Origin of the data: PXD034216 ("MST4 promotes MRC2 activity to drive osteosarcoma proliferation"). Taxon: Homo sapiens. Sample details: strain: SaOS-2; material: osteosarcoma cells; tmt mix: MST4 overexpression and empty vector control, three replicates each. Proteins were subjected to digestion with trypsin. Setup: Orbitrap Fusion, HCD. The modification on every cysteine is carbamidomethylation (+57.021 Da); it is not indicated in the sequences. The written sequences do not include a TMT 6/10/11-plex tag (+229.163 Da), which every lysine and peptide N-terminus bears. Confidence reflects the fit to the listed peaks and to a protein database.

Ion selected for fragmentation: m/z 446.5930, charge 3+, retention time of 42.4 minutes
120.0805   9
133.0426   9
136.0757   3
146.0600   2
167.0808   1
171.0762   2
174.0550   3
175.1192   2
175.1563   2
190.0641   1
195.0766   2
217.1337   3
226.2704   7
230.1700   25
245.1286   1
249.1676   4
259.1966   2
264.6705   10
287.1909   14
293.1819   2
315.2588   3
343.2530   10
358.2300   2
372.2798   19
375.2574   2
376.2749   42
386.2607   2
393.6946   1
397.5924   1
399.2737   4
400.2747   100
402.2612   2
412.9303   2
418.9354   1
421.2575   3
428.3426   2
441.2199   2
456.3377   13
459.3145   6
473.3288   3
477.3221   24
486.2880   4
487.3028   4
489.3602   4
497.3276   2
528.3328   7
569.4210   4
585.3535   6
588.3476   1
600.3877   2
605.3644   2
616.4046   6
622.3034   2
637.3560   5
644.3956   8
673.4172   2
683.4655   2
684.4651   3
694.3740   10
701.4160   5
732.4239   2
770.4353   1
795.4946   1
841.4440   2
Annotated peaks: y1 (376.2749), y2 (477.3221), y3 (637.3560), y4 (694.3740), y5 (841.4440), b1 (287.1909), b2 (400.2747), b3 (497.3276), b4 (644.3956), b5 (701.4160), y2-H2O (459.3145), a1 (259.1966), a2 (372.2798), a4 (616.4046), a5 (673.4172), internal-PF-CO (217.1337), internal-PF (245.1286), imm(F) (120.0805), imm(C(cam)) (133.0426), cleaved tag (230.1700)
Rank 1: GLPFGCTK, 99%
Calculated mass: 1336.7579 Da | Explained intensity: 69% | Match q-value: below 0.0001 | Source protein: Heterogeneous nuclear ribonucleoprotein F (HNRNPF, P52597) | Species: Homo sapiens